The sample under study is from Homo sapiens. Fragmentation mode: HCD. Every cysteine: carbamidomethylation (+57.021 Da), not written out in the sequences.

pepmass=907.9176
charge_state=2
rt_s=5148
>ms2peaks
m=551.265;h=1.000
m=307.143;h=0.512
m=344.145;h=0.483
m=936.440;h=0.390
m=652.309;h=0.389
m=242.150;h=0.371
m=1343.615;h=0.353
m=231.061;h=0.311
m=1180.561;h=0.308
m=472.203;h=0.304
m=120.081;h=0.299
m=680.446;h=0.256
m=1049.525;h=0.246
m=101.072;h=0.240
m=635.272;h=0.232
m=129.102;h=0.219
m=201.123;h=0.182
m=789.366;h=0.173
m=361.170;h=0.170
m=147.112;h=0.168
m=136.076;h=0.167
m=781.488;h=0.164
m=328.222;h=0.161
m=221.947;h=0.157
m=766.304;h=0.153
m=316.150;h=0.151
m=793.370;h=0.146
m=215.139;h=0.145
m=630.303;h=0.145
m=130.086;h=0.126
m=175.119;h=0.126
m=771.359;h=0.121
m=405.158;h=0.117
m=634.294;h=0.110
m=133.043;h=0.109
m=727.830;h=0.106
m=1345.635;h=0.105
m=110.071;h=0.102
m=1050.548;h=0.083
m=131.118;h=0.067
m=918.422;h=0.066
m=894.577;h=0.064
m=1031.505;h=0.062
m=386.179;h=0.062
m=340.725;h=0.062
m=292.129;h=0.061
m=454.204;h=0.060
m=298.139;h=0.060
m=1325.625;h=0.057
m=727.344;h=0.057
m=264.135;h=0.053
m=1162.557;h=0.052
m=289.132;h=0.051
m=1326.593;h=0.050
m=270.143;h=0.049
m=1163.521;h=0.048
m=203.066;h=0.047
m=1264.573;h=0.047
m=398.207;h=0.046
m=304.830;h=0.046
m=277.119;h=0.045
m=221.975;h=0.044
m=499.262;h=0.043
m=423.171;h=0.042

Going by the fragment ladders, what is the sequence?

Charge 2+ and m/z 907.9176 put the neutral mass of the precursor at 1813.821 Da.

We read the y series from the C-terminus, starting from water plus a proton (19.018):
y1 147.112: +128.094 = K
y2 307.143: +160.031 = C(+57.02)
y4 551.265: +244.122 = tentatively F + P, or L/I + M, order unknown
y5 652.309: +101.044 = T
y6 789.366: +137.057 = H
y7 936.440: +147.074 = F
y8 1049.525: +113.085 = L/I
y9 1180.561: +131.036 = M
y10 1343.615: +163.054 = Y
How far from the last y ion to MH+? 471.21 = an unassigned stretch

b series, read from the N-terminus, starting from a proton (1.007):
b2 231.061: +230.054 = a gap consistent with D + D
b3 344.145: +113.084 = L/I
b4 472.203: +128.058 = Q
b5 635.272: +163.069 = Y
b6 766.304: +131.032 = M
b? 1163.521: +397.217 = an unassigned stretch
b? 1264.573: +101.052 = T

What the steps support is {230.054}LQYMLFHT{244.122}CK; they leave the rest open. L stands for leucine or isoleucine, which have the same mass.

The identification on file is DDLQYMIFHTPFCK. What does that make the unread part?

- DD: calculated 230.054, observed 230.054
- PF: calculated 244.121, observed 244.122
The whole peptide comes to 1813.817 Da, against 1813.821 measured.

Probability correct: 0.99
Peaks accounted for:
101.072	immonium Q
110.071	immonium H
120.081	immonium F
129.102	y(1)-H2O
130.086	y(1)-NH3
133.043	immonium C(cam)
136.076	immonium Y
147.112	y(1)
203.066	a(2)
231.061	b(2)
242.150	LQ internal
264.135	QY-CO internal
289.132	y(2)-H2O
292.129	QY internal
307.143	y(2)
316.150	a(3)
344.145	b(3)
386.179	FHT internal
405.158	PFC internal
423.171	QYM internal
472.203	b(4)
551.265	y(4)
634.294	y(5)-H2O
635.272	b(5)
652.309	y(5)
727.344	y(11)-H2O^2+
727.830	y(11)-NH3^2+
766.304	b(6)
771.359	y(6)-H2O
789.366	y(6)
918.422	y(7)-H2O
936.440	y(7)
1031.505	y(8)-H2O
1049.525	y(8)
1162.557	y(9)-H2O
1163.521	b(9)
1180.561	y(9)
1264.573	b(10)
1325.625	y(10)-H2O
1326.593	y(10)-NH3
1343.615	y(10)